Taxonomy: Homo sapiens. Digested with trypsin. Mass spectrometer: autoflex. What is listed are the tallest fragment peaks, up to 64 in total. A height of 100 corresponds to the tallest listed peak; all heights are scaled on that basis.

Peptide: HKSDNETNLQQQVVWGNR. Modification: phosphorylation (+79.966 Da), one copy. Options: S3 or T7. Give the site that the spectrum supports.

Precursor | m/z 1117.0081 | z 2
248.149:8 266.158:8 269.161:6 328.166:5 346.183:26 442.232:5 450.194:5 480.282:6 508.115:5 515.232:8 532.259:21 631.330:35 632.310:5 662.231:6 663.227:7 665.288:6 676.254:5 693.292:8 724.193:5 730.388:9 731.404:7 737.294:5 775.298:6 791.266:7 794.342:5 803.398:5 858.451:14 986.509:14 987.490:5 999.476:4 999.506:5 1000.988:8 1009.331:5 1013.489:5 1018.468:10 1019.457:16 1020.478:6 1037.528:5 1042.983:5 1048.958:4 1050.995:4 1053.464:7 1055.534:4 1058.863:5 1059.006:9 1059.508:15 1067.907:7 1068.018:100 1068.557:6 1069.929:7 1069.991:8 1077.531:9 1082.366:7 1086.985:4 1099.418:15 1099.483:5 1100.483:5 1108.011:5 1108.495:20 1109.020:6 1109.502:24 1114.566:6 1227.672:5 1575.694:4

S3 accounts for b5+ at 662.231 and b6+ at 791.266, which T7 cannot do. Position of the modification: S3. Written out: HKS[Phospho]DNETNLQQQVVWGNR.

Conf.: 0.95
Labelled peaks:
1068.02 → prec-H3PO4++
631.33 → y5+
346.18 → y3+
532.26 → y4+
1108.50 → prec-NH3++
858.45 → y7+
986.51 → y8+
730.39 → y6+
248.15 → b2-H2O+
266.16 → b2+
693.29 → b6-H3PO4+
515.23 → y4-NH3+
791.27 → b6+
662.23 → b5+
1114.57 → y9+
794.34 → b7-H3PO4+
999.51 → y17-H3PO4++
1227.67 → y10+
1108.01 → prec-H2O++